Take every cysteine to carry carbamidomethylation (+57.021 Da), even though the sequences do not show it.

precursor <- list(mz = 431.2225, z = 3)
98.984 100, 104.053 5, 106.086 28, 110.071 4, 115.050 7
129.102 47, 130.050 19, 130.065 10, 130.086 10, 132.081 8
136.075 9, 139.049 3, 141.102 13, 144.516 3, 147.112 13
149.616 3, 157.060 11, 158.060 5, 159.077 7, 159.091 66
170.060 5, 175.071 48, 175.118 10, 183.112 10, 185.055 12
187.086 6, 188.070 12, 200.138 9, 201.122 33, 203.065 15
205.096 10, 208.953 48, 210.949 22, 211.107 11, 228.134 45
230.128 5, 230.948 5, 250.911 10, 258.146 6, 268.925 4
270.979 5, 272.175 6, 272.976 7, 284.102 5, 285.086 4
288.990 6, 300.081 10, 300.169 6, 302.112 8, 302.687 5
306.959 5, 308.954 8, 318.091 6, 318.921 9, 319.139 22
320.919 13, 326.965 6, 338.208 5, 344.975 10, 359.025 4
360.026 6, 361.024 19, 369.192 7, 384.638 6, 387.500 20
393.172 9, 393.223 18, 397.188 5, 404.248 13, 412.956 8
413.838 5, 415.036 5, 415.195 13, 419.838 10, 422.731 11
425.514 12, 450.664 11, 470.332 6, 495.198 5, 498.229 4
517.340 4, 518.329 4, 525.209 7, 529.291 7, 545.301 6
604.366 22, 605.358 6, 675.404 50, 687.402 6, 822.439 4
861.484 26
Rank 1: DSDLWASIKEK
Conf.: secure, 99%
Not ruled out: none found
PTMs: none; Molecular formula: C57H90N14O20; Calculated monoisotopic mass: 1290.6456 Da; Explained intensity: 33%; Cleavages seen: 8 of 10; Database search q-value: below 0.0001
Peak labels:
129.10	y1-H2O
130.09	y1-NH3
147.11	y1
159.09	imm W
175.07	a2
185.06	b2-H2O
203.07	b2
258.15	y2-H2O
300.08	b3-H2O
302.69	y5 2+
318.09	b3
338.21	y6 2+
404.25	y3
415.20	internal DLW
422.73	y7-NH3 2+
517.34	y4
545.30	y9 2+
604.37	y5
675.40	y6
861.48	y7

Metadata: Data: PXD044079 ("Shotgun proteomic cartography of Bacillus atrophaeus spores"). The sample originates from Bacillus atrophaeus ATCC 9372. Conditions of this sample: strain: ATCC 9372; material: spores; extract: SDS-PAGE single band, trypsin digest. The proteins were cleaved with trypsin. MS/MS acquired on Q Exactive HF.